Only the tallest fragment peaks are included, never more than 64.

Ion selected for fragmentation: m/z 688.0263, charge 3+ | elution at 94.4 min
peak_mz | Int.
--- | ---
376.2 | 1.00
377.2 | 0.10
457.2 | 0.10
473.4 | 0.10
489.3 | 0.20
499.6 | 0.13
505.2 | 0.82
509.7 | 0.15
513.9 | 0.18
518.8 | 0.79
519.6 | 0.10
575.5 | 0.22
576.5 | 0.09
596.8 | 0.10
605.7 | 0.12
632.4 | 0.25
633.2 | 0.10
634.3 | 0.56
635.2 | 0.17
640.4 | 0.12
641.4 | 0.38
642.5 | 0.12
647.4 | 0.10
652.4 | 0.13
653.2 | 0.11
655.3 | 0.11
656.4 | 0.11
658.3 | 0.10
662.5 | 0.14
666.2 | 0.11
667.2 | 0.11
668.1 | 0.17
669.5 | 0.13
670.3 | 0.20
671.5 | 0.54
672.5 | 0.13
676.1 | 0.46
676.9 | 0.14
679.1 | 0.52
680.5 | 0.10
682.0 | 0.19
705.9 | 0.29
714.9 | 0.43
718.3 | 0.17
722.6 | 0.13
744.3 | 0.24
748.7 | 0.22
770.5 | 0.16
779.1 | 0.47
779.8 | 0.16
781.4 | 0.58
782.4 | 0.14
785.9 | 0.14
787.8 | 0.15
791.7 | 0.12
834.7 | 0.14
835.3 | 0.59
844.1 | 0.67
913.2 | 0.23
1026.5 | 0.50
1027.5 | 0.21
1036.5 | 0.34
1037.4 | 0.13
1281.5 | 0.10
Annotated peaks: 376.2 -> y1; 505.2 -> y2; 634.3 -> y3; 781.4 -> y4; 1036.5 -> y7; 518.8 -> y7^2+; 575.5 -> y8^2+; 457.2 -> b9^2+; 1026.5 -> b10; 513.9 -> b10^2+; 605.7 -> b12^2+; 1281.5 -> b13; 641.4 -> b13^2+; 714.9 -> b14^2+; 779.1 -> b15^2+; 844.1 -> b16^2+; 596.8 -> b12-H2O^2+; 705.9 -> b14-H2O^2+; 770.5 -> b15-H2O^2+; 682.0 -> p-H2O^3+; 377.2 -> y1 isotope; 635.2 -> y3 isotope; 782.4 -> y4 isotope; 1027.5 -> b10 isotope; 1037.4 -> y7 isotope
Candidate: SRGPATVEDLPSAFEEK(tmt)
Reliability: 99%
Not ruled out: none
Formula: C87[13C]4H145N22[15N]O31
Calculated monoisotopic mass: 2061.0581 Da
Bonds covered: 7 of 16
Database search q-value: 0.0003
Source protein: PDZ domain-containing protein GIPC1 (GIPC1, O14908)
Residues: 247-263

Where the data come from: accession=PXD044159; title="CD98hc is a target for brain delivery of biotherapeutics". Sample origin: Homo sapiens. Proteolysis was carried out with trypsin. Precursors were fragmented using CID; instrument: Orbitrap Fusion. MS2 resolution: low (0.5 m/z tolerance).